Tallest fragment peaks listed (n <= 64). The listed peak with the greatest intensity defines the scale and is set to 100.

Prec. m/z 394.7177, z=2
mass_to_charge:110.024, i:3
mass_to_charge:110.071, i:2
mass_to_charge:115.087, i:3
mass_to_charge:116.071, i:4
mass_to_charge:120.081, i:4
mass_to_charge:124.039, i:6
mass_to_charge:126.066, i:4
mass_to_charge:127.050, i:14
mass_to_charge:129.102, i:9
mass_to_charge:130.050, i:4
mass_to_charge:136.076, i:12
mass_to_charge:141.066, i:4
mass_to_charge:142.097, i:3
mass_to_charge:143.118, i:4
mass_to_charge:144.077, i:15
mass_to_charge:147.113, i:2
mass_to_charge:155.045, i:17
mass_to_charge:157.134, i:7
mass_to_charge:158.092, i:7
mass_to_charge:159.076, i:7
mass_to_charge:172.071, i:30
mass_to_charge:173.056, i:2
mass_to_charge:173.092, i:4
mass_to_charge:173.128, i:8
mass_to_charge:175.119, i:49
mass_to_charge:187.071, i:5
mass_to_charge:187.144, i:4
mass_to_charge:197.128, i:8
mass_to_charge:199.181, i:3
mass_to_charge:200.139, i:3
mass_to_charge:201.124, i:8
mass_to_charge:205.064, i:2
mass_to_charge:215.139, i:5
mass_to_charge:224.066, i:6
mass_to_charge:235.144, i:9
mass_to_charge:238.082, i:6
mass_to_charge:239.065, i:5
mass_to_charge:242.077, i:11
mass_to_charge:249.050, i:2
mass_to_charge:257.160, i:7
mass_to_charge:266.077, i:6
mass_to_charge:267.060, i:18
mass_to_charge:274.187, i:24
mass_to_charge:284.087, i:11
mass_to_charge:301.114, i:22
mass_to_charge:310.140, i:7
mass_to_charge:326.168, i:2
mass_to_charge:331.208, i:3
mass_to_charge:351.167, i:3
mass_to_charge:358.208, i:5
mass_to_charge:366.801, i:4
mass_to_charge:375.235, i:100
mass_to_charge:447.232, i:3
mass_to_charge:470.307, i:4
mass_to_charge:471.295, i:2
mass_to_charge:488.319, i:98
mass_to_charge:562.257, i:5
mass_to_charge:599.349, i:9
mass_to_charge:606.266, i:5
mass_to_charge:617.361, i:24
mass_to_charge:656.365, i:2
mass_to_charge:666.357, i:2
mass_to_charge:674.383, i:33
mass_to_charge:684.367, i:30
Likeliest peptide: NGQ(deam)ITVR (99%)
Modified residues: deamidation on Q3; Molecular formula: C32H57N11O12; Calculated mass: 787.4188 Da; Error: +2.6 ppm; Intensity explained: 69%; Cleavages seen: 6 of 6; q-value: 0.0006; Source protein: Phycobilisome rod-core linker polypeptide (Synpcc7942_2030, Q31LK9); Position in protein: 72-78; Observed mass: 787.421 Da; Residues the ladder does not order: none
Assigned peaks: y3 (375.235), y4 (488.319), y1 (175.119), y6 (674.383), b2 (172.071), y5 (617.361), y2 (274.187), b3 (301.114), b2-NH3 (155.045), a2 (144.077), b3-NH3 (284.087), y5-H2O (599.349), internal IT-H2O (197.128), internal TV-CO (173.128), internal TV (201.124), y1-NH3 (158.092), y2-NH3 (257.160), internal GQ(deam)-CO (159.076), internal GQ(deam) (187.071), y3-NH3 (358.208), internal IT (215.139), y4-H2O (470.307), internal IT-CO (187.144), y4-NH3 (471.295), y6-H2O (656.365)

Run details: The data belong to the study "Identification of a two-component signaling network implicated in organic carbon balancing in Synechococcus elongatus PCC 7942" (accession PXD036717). The sample analysed here came from Synechococcus elongatus PCC 7942 = FACHB-805. Conditions of this sample: strain: PCC 7942; material: cells; genotype: sucrose export strain (CscB-SPS); extract: streptavidin-enriched biotinylated proteins; comparison: ManS-APEX2 bait versus parent strain without fusion. Proteins were digested with trypsin. Instrument = Q Exactive. The peak lists were processed by MaxQuant, which moves fragments of known charge to their 1+ m/z.